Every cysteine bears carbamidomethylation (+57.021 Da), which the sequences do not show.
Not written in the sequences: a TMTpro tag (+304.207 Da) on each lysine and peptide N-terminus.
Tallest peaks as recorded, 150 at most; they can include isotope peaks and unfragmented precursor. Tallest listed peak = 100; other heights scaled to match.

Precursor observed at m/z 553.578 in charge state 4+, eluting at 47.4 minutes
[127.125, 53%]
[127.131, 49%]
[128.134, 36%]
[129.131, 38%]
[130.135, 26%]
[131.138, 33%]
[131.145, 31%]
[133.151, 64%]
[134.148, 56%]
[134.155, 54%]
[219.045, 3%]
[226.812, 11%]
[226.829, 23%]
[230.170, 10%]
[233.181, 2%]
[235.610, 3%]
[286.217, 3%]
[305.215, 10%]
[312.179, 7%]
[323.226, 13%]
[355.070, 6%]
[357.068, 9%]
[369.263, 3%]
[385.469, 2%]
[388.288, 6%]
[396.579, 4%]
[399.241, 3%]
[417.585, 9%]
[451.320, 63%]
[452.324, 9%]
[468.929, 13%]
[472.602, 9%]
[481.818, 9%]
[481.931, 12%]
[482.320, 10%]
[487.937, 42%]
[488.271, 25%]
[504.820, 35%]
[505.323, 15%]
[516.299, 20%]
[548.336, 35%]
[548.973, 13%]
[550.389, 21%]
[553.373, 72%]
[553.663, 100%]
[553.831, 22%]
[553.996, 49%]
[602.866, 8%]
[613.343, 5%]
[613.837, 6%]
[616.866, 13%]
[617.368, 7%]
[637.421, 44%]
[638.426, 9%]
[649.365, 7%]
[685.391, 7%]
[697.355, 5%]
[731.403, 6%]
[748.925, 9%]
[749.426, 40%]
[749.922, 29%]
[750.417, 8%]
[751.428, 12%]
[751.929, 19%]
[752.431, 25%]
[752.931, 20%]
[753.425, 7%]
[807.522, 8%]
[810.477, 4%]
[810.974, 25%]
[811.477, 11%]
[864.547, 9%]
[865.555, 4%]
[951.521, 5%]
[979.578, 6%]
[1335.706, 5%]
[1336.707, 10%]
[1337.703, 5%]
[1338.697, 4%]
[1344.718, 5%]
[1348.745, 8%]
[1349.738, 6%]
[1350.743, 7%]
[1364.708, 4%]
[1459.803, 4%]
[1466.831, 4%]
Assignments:
reporter ion: 127.13
reporter ion: 127.13
reporter ion: 128.13
reporter ion: 129.13
reporter ion: 130.14
reporter ion: 131.14
reporter ion: 131.15
reporter ion: 133.15
reporter ion: 134.15
reporter ion: 134.16
whole tag: 305.22
b1^2: 369.26
y1: 451.32
y1 M+1: 452.32
b8^3: 468.93
b9^3: 487.94
b9^3 M+1: 488.27
b4^2: 504.82
b4^2 M+1: 505.32
b5^2: 548.34
y2: 550.39
b6^2: 616.87
b6^2 M+1: 617.37
y3: 637.42
y3 M+1: 638.43
b9^2: 731.40
y5: 807.52
y6: 864.55
y6 M+1: 865.56
y7: 979.58
Best hit: KVGDSHN(deam)GGISVK, 99%
Modifications: deamidation on N7 | Monoisotopic mass: 2210.2841 Da | Explained intensity: 52% | Protein's organism: Bdellovibrio bacteriovorus

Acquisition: Proteolytic enzyme: trypsin. The data come from Orbitrap Fusion Lumos.